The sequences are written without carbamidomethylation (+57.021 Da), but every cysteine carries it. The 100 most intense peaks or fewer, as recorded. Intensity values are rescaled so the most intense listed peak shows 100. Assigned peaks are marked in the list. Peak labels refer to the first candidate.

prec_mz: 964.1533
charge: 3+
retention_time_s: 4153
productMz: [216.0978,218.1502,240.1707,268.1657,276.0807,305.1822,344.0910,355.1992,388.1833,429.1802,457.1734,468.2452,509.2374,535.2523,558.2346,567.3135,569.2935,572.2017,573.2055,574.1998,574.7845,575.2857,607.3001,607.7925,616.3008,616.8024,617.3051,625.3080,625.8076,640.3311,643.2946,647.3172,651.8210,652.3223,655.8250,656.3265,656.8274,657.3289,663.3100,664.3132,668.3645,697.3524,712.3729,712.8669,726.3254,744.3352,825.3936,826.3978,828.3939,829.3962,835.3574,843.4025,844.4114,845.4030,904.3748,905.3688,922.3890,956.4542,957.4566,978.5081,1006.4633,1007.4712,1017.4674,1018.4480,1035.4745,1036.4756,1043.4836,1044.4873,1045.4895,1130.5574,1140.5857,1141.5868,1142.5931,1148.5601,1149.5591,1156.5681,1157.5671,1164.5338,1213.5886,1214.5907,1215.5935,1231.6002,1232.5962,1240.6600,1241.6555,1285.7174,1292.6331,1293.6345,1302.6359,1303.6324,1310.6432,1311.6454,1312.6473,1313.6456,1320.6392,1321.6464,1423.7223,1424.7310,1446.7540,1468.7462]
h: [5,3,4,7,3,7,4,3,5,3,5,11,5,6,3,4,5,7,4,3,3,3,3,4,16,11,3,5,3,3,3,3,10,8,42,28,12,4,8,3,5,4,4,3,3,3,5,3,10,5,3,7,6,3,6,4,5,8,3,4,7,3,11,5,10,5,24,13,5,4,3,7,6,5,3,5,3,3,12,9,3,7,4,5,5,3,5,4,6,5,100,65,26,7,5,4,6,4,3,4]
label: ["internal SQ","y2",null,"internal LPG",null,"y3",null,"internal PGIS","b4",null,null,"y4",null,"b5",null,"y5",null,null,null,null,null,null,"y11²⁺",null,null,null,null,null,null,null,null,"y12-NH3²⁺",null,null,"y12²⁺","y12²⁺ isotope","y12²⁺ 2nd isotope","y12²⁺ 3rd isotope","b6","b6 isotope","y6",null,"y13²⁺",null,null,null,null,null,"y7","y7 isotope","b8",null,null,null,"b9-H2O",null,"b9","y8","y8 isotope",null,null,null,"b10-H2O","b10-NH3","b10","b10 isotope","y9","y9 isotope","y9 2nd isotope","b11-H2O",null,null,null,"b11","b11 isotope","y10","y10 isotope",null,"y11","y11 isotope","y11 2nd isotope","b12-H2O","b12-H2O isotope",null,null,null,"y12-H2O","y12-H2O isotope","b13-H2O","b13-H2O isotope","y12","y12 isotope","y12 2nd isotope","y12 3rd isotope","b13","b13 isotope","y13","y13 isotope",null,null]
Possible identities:
1. ATSQFQN[Deamidated]GSLLTAFLPGISQCTVYSAK (probable, 95%)
Modifications: deamidation on N7 | Chemical formula: C128H200N32O42S | Calculated monoisotopic mass: 2889.4219 Da | Error: +5.6 ppm | Bonds covered: 20 of 26 | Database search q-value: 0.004 | Species: Mus musculus | Order not shown by the fragments: A1-Q4, N7-G8, T12-A13, A26-K27

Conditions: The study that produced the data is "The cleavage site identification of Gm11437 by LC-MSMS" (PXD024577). Material from Mus musculus was analysed. The study aims to find the cleavage site that produces Famsin, the N-terminal cleavage product of the single-transmembrane protein Gm11437. The N-terminal product was purified from the culture medium of Sf9 insect cells infected with Gm11437-FLAG-His. The protein gel band was digested with different protease combinations and analysed by LC-MS/MS to map its sequence. Sample conditions: strain: Sf9 cells; material: purified protein from culture medium (gel band); genotype: expression of mouse Gm11437-FLAG-His; extract: in-gel digestion. Proteolysis: trypsin. Note that the instrument was Q Exactive.